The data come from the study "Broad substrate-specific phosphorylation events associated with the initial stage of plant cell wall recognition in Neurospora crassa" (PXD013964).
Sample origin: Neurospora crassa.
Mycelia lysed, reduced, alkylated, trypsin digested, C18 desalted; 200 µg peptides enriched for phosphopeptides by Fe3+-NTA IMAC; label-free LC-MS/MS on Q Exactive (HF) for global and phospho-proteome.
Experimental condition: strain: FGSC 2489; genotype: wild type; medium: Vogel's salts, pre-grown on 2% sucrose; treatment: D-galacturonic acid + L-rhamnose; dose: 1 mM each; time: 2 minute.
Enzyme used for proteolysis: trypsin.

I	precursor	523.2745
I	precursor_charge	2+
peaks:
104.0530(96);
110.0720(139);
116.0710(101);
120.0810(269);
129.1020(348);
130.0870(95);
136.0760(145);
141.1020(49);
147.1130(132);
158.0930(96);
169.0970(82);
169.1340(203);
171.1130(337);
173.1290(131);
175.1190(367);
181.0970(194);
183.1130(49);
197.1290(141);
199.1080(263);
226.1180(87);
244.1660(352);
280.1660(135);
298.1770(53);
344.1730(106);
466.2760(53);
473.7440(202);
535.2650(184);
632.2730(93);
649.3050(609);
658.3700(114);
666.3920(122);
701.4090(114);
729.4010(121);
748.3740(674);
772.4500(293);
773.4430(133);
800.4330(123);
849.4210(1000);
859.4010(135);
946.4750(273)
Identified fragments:
ion	m/z
y1	175.12
y4	535.27
y5	649.31
y6	748.37
y7	849.42
y8	946.48
y8^2	473.74
b2	197.13
b3	298.18
y1-17	158.09
y2-17	344.17
y5-17	632.27
b3-18	280.17
a2	169.13
internal-PT-28	171.11
internal-PT-18	181.10
internal-PT	199.11
Ranking:
  VPTVNSSWR, high
PTMs: none
Molecular formula: C46H72N14O14
Calculated monoisotopic mass: 1044.5352 Da
Matched intensity: 60%
Protein: Dihydrolipoyllysine-residue acetyltransferase component of pyruvate dehydrogenase complex, mitochondrial (mrp-3, P20285)
Organism: Neurospora crassa
Measured neutral mass: 1044.534 Da